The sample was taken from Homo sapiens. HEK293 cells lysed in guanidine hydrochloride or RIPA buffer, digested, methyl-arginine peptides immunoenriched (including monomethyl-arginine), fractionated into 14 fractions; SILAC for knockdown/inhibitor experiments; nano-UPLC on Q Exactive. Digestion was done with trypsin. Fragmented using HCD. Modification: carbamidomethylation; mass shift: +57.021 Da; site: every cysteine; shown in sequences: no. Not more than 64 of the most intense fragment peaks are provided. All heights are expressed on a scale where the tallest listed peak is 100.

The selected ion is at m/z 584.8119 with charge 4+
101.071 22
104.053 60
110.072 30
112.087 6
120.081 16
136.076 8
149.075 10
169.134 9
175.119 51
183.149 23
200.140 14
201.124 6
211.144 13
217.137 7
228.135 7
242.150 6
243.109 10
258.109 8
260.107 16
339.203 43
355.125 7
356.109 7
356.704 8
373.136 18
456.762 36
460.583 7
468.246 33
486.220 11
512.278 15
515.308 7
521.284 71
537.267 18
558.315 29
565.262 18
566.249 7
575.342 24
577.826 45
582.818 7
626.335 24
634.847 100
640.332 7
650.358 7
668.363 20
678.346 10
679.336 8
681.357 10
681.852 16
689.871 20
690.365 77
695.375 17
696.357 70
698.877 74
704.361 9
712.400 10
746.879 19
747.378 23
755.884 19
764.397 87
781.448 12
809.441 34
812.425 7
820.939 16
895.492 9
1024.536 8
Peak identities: 175.119 is y1 +R | 575.342 is y4 +PFR | 712.400 is y5 +H | 356.704 is y5^2+ | 456.762 is y7^2+ +TV | 521.284 is y8^2+ +E | 577.826 is y9^2+ +I | 634.847 is y10^2+ +N | 698.877 is y11^2+ +Q | 764.397 is y12^2+ +M | 820.939 is y13^2+ +L | 211.144 is b2 +PL | 339.203 is b3 +Q | 468.246 is b4 +E | 696.357 is b6 +DI | 809.441 is b7 +L | 558.315 is y4-NH3 | 695.375 is y5-NH3 | 895.492 is y7-NH3 | 1024.536 is y8-NH3 | 512.278 is y8-H2O^2+ | 626.335 is y10-NH3^2+ | 689.871 is y11-H2O^2+ | 690.365 is y11-NH3^2+ | 755.884 is y12-NH3^2+ | 812.425 is y13-NH3^2+ | 565.262 is b5-H2O | 566.249 is b5-NH3 | 678.346 is b6-H2O | 679.336 is b6-NH3 | 183.149 is a2 | 668.363 is a6 | 781.448 is a7 | 200.140 is int NI-CO | 201.124 is int TV | 228.135 is int NI | 242.150 is int LQ | 243.109 is int QN | 258.109 is int QE | 260.107 is int MQ | 355.125 is int QED-H2O | 373.136 is int QED | 486.220 is int LQED | 101.071 is immonium Q | 104.053 is immonium M | 110.072 is immonium H | 112.087 is immonium R-NH3 | 120.081 is immonium F
Candidate sequences: {"PLQEDILMQNIETVHPFRR": 0.99}
Modifications: none
Elemental formula: C103H166N30O30S
Error: +3.3 ppm
Explained intensity: 88%
Source protein: PHD finger protein 3 (PHF3, Q92576)
Organism: Homo sapiens